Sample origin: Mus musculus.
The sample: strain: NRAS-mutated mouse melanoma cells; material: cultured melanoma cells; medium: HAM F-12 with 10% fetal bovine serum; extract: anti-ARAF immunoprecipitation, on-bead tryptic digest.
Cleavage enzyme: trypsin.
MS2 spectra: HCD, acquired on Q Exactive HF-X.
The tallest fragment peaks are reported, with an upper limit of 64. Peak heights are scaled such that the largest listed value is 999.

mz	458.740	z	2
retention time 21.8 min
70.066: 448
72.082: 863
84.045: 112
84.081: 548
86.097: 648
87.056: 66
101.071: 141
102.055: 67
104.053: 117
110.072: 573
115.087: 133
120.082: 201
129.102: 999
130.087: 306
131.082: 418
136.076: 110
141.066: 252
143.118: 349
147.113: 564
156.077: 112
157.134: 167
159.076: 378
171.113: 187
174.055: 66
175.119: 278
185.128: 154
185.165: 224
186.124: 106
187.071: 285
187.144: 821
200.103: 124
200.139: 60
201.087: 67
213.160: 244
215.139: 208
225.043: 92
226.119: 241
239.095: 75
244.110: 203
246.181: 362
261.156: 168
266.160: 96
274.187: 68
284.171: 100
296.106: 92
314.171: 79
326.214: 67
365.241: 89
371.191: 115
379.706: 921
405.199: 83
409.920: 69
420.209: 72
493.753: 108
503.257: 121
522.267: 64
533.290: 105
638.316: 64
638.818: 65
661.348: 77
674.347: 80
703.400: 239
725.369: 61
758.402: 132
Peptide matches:
1) SAPQIEGSK (99%)
Modifications: none
Monoisotopic mass: 915.4662 Da
Intensity explained: 43%
Bonds covered: 5 of 8
Source protein: WAS/WASL-interacting protein family member 3 (Wipf3, P0C7L0)
Position in protein: 80-88
Organism: Mus musculus
Order not shown by the fragments: S1-A2, E6-S8
Peak labels:
| m/z | ion |
|---|---|
| 147.113 | y1 |
| 420.209 | y4 |
| 533.290 | y5 |
| 661.348 | y6 |
| 758.402 | y7 |
| 379.706 | y7²⁺ |
| 159.076 | b2 |
| 129.102 | y1-H2O |
| 130.087 | y1-NH3 |
| 371.191 | y7-NH3²⁺ |
| 141.066 | b2-H2O |
| 131.082 | a2 |
| 70.066 | P immonium |
| 84.045 | E-H2O immonium |
| 84.081 | K-NH3 immonium |
| 86.097 | L/I immonium |
| 101.071 | Q immonium |
| 102.055 | E immonium |